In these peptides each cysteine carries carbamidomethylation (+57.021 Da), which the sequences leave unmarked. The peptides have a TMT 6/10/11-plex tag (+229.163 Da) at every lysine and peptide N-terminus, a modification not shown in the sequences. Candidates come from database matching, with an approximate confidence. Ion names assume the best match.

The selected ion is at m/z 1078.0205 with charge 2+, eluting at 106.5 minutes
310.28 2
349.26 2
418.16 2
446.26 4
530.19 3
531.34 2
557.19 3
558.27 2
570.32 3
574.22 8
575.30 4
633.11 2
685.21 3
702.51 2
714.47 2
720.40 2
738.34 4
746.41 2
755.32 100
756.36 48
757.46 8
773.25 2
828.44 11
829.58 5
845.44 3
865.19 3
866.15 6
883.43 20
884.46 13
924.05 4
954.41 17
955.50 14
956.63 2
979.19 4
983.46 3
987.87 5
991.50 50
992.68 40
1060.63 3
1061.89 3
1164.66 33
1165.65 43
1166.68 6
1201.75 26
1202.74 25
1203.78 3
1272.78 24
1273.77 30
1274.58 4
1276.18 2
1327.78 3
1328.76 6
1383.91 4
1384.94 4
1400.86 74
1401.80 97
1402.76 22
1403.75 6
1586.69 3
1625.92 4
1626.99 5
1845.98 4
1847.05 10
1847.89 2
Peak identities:
y_2 310.28
y_4 530.19
y_6 755.32
y_7 883.43
y_8 954.41
y_10 1164.66
y_11 1327.78
b_4 570.32
b_6 714.47
b_7 828.44
b_8 991.50
b_10 1201.75
b_11 1272.78
b_12 1400.86
b_14 1625.92
b_16 1845.98
y_6-NH3 738.34
b_12-NH3 1383.91
a_9 1060.63
y_6 isotope 756.36
b_7 isotope 829.58
y_7 isotope 884.46
b_8 isotope 992.68
b_10 isotope 1202.74
b_12-NH3 isotope 1384.94
Peptide candidates: {"GGPEGSNYPIAQPQGYQY": "99%"}
Mods: only the fixed ones | Chemical formula: C94[13C]4H140N23[15N]O31 | Calculated monoisotopic mass: 2154.0221 Da | Precursor mass error: +2.0 ppm | Explained intensity: 61% | Bond coverage: 9 of 17 | Protein: Uncharacterized protein (PAPYR_6440, A0ABQ8UF94) | Taxon: Paratrimastix pyriformis | Measured neutral mass: 2154.026 Da | Peptide ends: one end was not made by the enzyme | Residues the ladder does not order: G1-E4, G5-S6, P9-I10, P13-Q14, G15-Y16, Q17-Y18

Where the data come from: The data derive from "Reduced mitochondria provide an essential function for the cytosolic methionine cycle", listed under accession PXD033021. Species of origin: Paratrimastix pyriformis. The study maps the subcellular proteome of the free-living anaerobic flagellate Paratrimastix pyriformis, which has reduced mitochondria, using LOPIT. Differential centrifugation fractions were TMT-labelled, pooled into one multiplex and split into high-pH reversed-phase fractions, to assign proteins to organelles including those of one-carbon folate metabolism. Sample details: material: cells; tmt channels: differential centrifugation subcellular fractions (LOPIT). Cleaved with trypsin. Data were collected with CID fragmentation on Orbitrap Fusion. Fragment m/z values are accurate only to about 0.5.